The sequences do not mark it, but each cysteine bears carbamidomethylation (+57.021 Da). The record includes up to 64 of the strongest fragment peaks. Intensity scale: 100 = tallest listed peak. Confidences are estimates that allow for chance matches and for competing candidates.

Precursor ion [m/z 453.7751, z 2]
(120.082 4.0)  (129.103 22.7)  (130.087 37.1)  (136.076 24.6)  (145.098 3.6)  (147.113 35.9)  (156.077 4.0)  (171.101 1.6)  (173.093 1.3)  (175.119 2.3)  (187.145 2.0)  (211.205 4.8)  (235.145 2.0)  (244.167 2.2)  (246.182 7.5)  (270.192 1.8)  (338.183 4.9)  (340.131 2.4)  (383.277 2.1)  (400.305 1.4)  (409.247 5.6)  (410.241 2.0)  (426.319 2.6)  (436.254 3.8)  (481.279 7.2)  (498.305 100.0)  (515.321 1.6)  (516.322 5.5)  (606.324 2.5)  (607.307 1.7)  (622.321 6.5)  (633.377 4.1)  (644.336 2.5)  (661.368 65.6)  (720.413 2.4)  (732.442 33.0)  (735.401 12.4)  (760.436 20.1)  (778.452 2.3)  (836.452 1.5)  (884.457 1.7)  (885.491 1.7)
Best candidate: RLLDYVK
ID confidence: almost certain, 99%
Elemental formula: C42H71N11O11 | Calculated monoisotopic mass: 905.5335 Da | Precursor mass error: +2.4 ppm | Share of listed intensity explained: 81% | Bond coverage: 5 of 6 | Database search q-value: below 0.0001 | Protein match: Small ribosomal subunit protein uS15 (rpsO, P0C0Z5) | Species: Brucella abortus
Fragment assignments: 129.10 is y1-H2O | 130.09 is y1-NH3 | 136.08 is Imm-Y | 147.11 is y1 | 246.18 is y2 | 270.19 is b2 | 383.28 is b3 | 409.25 is y3 | 481.28 is b4-NH3 | 498.31 is b4 | 633.38 is a5 | 644.34 is b5-NH3 | 661.37 is b5 | 732.44 is a6 | 760.44 is b6

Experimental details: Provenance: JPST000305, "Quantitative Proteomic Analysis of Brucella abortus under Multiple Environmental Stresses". Organism(s): Brucella abortus. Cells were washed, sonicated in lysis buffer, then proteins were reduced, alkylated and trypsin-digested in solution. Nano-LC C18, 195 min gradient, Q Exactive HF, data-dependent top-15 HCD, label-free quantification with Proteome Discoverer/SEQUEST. Conditions of this sample: strain: 104-M; material: cells. Proteolytic enzyme: trypsin.